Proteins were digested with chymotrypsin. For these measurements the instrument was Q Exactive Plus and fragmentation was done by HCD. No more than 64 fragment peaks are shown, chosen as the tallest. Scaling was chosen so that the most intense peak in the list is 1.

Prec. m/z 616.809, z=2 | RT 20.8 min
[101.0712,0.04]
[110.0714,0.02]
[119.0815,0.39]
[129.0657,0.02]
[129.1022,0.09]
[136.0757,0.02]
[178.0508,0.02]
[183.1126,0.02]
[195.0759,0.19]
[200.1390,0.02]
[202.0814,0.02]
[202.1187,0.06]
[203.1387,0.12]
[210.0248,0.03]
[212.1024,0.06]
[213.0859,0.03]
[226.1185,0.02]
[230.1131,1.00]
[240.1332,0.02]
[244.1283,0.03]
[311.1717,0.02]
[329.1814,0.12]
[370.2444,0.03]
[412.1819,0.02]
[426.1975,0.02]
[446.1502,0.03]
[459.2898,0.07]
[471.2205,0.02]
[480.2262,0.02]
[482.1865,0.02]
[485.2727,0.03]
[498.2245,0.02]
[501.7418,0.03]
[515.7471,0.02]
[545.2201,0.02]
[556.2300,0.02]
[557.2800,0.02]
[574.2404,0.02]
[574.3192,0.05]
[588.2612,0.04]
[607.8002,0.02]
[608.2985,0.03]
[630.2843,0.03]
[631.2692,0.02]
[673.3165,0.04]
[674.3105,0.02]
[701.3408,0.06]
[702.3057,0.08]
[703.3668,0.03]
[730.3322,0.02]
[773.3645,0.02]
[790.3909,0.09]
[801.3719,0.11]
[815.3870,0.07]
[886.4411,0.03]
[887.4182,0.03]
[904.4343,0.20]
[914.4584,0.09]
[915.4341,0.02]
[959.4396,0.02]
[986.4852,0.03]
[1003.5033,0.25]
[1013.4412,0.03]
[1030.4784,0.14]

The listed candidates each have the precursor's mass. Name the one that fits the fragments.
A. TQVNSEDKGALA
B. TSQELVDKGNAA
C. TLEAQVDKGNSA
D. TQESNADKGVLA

A, peptide TQVNSEDKGALA. The number of matched b and y ions is 13 for A, 1 for B, 0 for C and 6 for D.

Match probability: 99%
Peaks accounted for:
immonium Q	101.0712
GA internal	129.0657
NS internal	202.0814
a2	202.1187
y2	203.1387
b2-H2O	212.1024
b2-NH3	213.0859
b2	230.1131
DK internal	244.1283
b3-H2O	311.1717
b3	329.1814
KGAL internal	370.2444
b4-NH3	426.1975
NSED internal	446.1502
y5	459.2898
b9-H2O^2	471.2205
b9^2	480.2262
b10^2	515.7471
y11-H2O^2	557.2800
y6	574.3192
prec-H2O^2	607.8002
prec-NH3^2	608.2985
y7	703.3668
y8-NH3	773.3645
y8	790.3909
y9	904.4343
b9	959.4396
y10-NH3	986.4852
y10	1003.5033
b10	1030.4784